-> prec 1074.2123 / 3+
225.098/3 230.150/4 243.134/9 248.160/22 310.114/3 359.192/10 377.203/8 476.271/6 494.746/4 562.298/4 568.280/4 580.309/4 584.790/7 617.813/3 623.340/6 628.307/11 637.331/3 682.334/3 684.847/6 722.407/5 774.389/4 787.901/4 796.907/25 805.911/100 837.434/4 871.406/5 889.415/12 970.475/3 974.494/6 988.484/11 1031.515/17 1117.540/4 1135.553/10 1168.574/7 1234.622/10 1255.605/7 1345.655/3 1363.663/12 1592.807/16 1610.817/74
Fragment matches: {"248.160": "y2+ +TK", "377.203": "y3+ +E", "476.271": "y4+ +V", "623.340": "y5+ +F", "722.407": "y6+ +V", "837.434": "y7+ +D", "974.494": "y8+ +H", "1031.515": "y9+ +G", "1168.574": "y10+ +H", "584.790": "y10++", "1255.605": "y11+ +S", "628.307": "y11++", "684.847": "y12++ +I", "1610.817": "b14+", "805.911": "b14++", "230.150": "y2-H2O+", "359.192": "y3-H2O+", "1592.807": "b14-H2O+", "796.907": "b14-H2O++", "225.098": "internal-SH", "243.134": "internal-EL", "310.114": "internal-GHD"}
First choice: NHEYRVGMIPASVRELISHGHDVFVETK (probable)
Precursor error: -3.0 ppm
Matched intensity: 78%
Backbone bonds with an ion: 12 of 27
Protein match: Alanine dehydrogenase (aladh, B6ENN0)
Protein positions: 11-38
Organism: Aliivibrio salmonicida
Precursor neutral mass: 3219.615 Da

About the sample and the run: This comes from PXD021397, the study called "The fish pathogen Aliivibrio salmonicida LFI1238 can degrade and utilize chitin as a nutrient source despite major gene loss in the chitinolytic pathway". Sample origin: Aliivibrio salmonicida LFI1238. Recorded for this sample: strain: LFI1238; medium: minimal medium with 1% beta-chitin as sole carbon source; time: mid-exponential phase. The digest was prepared with trypsin. The measurements used Q Exactive as the mass spectrometer and HCD for fragmentation.